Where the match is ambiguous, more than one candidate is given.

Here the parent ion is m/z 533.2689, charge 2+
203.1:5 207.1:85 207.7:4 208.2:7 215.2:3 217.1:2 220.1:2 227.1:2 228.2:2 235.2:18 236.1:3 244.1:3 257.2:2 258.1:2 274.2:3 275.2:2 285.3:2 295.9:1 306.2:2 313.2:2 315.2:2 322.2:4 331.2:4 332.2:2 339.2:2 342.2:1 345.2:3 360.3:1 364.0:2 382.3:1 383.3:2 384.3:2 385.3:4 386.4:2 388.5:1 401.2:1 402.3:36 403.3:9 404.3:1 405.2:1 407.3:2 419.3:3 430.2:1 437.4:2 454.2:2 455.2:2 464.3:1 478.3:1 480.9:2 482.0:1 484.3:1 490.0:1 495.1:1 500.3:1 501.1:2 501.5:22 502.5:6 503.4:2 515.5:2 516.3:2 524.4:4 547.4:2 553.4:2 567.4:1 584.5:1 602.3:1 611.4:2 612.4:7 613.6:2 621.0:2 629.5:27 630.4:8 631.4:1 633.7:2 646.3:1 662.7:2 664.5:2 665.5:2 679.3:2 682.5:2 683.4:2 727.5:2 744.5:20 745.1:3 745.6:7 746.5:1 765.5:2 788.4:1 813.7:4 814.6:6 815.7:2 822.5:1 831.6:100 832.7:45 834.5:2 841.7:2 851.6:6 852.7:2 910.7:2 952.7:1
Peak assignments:
274.2 y2 +VR
345.2 y3 +A
402.3 y4 +G
501.5 y5 +V
629.5 y6 +Q
744.5 y7 +D
831.6 y8 +S
235.2 b2 +SF
322.2 b3 +S
437.4 b4 +D
385.3 y4-NH3
612.4 y6-NH3
813.7 y8-H2O
419.3 b4-H2O
207.1 a2
524.4 p-H2O++
403.3 y4 iso1
502.5 y5 iso1
630.4 y6 iso1
832.7 y8 iso1
Interpretation: SFSDQVGAVR
Estimated probability: 0.99
Modified residues: none | Chemical formula: C45H72N14O16 | Monoisotopic mass: 1064.5251 Da | Precursor mass error: -1.7 ppm | Intensity explained: 71% | Cleavages seen: 7 of 9 | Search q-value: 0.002 | Measured neutral mass: 1064.523 Da | Order not fixed by the main ion series: S1-F2, V9-R10

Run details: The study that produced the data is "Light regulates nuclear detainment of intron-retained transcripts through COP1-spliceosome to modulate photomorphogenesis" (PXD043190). Sample species: Arabidopsis thaliana. Recorded for this sample: genotype: DCS4 overexpression (Flag tag); treatment: immunoprecipitation bait DCS4 (Flag tag). Cleaved with trypsin. Acquired on Orbitrap Fusion with HCD. The fragment scans are low resolution (about ±0.5 m/z).